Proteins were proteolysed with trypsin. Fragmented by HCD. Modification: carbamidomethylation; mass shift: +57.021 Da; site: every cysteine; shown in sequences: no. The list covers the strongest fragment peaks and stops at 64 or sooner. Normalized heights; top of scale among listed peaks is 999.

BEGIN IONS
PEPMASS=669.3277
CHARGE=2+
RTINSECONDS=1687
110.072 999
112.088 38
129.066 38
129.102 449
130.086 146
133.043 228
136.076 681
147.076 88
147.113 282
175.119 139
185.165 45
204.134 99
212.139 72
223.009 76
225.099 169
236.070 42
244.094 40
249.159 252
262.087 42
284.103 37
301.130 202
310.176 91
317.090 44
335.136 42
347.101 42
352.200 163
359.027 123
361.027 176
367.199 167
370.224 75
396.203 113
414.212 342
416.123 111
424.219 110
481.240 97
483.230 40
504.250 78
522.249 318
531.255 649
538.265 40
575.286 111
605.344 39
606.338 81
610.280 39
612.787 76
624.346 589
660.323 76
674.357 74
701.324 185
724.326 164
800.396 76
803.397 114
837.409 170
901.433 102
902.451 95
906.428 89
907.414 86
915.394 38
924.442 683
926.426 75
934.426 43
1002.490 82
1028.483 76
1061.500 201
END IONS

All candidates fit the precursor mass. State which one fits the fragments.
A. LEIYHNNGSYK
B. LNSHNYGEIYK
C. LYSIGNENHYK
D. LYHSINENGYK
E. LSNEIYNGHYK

D, peptide LYHSINENGYK. Matched b and y fragment ions: 4 for A, 5 for B, 6 for C, 13 for D and 5 for E.

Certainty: high
Annotation: y1 at 147.11; y2 at 310.18; y3 at 367.20; y4 at 481.24; y5 at 610.28; y6 at 724.33; y7 at 837.41; y8 at 924.44; y9 at 1061.50; y9^2 at 531.26; y10^2 at 612.79; b3 at 414.21; b9 at 1028.48; y1-H2O at 129.10; y1-NH3 at 130.09; y8-H2O at 906.43; y8-NH3 at 907.41; y9-H2O^2 at 522.25; b3-H2O at 396.20; b4-H2O at 483.23; a2 at 249.16; p-H2O^2 at 660.32; internal-HS at 225.10; internal-NE at 244.09; internal-YH at 301.13; internal-NGY at 335.14; imm(H) at 110.07; imm(Y) at 136.08